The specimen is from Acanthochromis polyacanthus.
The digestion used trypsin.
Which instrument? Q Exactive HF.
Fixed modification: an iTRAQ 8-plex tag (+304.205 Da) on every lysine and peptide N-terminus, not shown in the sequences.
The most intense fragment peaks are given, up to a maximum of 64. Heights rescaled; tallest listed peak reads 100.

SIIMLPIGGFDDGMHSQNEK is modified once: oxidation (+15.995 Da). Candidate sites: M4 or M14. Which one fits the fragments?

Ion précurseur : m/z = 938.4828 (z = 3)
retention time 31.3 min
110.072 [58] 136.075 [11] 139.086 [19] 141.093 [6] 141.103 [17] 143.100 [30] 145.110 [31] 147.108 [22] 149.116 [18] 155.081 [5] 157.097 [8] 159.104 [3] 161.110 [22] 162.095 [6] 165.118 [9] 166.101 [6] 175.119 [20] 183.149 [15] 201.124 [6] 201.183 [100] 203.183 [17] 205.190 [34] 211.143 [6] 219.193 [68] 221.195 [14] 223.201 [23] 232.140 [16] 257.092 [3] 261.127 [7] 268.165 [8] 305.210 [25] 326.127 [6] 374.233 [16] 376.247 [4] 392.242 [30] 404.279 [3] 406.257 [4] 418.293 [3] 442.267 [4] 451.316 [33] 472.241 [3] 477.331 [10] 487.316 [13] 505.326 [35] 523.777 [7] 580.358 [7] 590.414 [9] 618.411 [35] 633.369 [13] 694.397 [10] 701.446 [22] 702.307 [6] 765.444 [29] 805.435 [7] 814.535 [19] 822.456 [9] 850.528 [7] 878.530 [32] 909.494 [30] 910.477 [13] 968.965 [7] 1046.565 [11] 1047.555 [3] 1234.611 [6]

When tested against b4 at 765.444, b5 at 878.530 and y8 at 1234.611, the placement at M4 holds and the placement at M14 does not. Answer: M4 (SIIM[Oxidation]LPIGGFDDGMHSQNEK).

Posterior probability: 99%
Peak assignments: imm(H) = 110.072; PIG internal = 268.165; cleaved tag = 305.210; GMH internal = 326.127; b1 = 392.242; y1 = 451.316; a2 = 477.331; b2-18 = 487.316; b2 = 505.326; y6^2 = 523.777; y2 = 580.358; a3 = 590.414; b3 = 618.411; y3 = 694.397; b4-64 = 701.446; b4 = 765.444; y4-17 = 805.435; b5-64 = 814.535; y4 = 822.456; a5 = 850.528; b5 = 878.530; y5 = 909.494; y8 = 1234.611